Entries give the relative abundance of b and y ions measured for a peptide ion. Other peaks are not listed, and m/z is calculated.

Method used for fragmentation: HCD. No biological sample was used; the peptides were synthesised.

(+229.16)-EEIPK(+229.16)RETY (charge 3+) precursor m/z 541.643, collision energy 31
182.08:22 = y1
283.13:17 = y2
359.21:11 = b1
488.26:100 = b2
511.80:17 = y6++
528.33:50 = b5++
568.34:83 = y7++
601.34:50 = b3
632.86:39 = y8++
698.39:6 = b4
1022.58:11 = y6

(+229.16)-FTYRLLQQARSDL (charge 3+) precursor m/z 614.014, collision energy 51
132.10:17 = y1
247.13:7 = y2
334.16:2 = y3
377.24:74 = b1
399.23:41 = b4++
455.77:16 = b5++
478.29:100 = b2
490.26:5 = y4
512.31:17 = b6++
561.30:12 = y5
640.37:21 = b8++
641.35:29 = b3
675.89:5 = b9++
689.36:12 = y6
797.45:3 = b4
817.42:30 = y7
930.50:19 = y8
1043.58:4 = y9

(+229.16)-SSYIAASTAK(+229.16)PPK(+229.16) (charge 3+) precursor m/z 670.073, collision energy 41
237.17:2 = y2++
285.69:2 = y3++
317.20:17 = b1
376.28:66 = y1
404.23:21 = b2
464.32:7 = y4++
473.33:45 = y2
499.84:5 = y5++
550.37:3 = y6++
567.30:44 = b3
570.38:100 = y3
593.88:3 = y7++
629.40:3 = y8++
664.92:6 = y9++
680.38:35 = b4
719.92:21 = b10++
721.46:2 = y10++
751.42:32 = b5
768.45:1 = b11++
802.99:1 = y11++
822.46:22 = b6
909.49:10 = b7
998.68:2 = y5
1010.54:6 = b8
1081.57:7 = b9
1186.76:2 = y7
1257.79:2 = y8
1328.83:2 = y9
1438.83:2 = b10

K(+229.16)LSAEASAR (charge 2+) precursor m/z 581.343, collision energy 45
175.12:100 = y1
246.16:13 = y2
315.21:3 = b4++
333.19:7 = y3
404.23:49 = y4
471.35:28 = b2
558.38:32 = b3
604.30:4 = y6
629.42:30 = b4
691.34:13 = y7
758.46:27 = b5
804.42:8 = y8
829.50:7 = b6
916.53:5 = b7